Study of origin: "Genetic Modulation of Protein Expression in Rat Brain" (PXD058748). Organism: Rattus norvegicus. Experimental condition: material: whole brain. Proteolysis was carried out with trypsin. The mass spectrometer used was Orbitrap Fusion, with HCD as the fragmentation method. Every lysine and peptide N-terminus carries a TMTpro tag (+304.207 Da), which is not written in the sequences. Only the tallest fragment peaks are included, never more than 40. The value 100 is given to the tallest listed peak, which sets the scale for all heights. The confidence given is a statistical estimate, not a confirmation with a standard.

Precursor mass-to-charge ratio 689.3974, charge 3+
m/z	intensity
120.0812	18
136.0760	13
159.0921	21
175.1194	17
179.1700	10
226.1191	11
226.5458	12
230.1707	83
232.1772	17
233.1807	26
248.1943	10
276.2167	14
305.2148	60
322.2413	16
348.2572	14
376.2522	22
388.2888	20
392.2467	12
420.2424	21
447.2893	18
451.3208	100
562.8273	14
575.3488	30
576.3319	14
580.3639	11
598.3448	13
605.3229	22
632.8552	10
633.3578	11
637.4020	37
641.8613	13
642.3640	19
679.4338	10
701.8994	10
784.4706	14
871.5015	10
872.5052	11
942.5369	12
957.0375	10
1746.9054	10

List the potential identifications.
KEEEASFWK (very strong, 99%)

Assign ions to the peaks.
  120.0812 imm. F
  159.0921 imm. W
  305.2148 whole tag
  451.3208 y1+
  562.8273 b4++
  598.3448 b5++
  632.8552 b6-H2O++
  633.3578 b6-H2O++ M+1
  637.4020 y2+
  641.8613 b6++
  642.3640 b6++ M+1
  784.4706 y3+
  871.5015 y4+
  872.5052 y4+ M+1
  942.5369 y5+

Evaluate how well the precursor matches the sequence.
The mass error is +1.8 ppm, as the calculated m/z is 689.3961.

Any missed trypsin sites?
The peptide has 1, after K1.

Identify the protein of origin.
Similar to human chromosome 1 open reading frame 198 (C19h1orf198, D3ZY47), residues 185 to 193.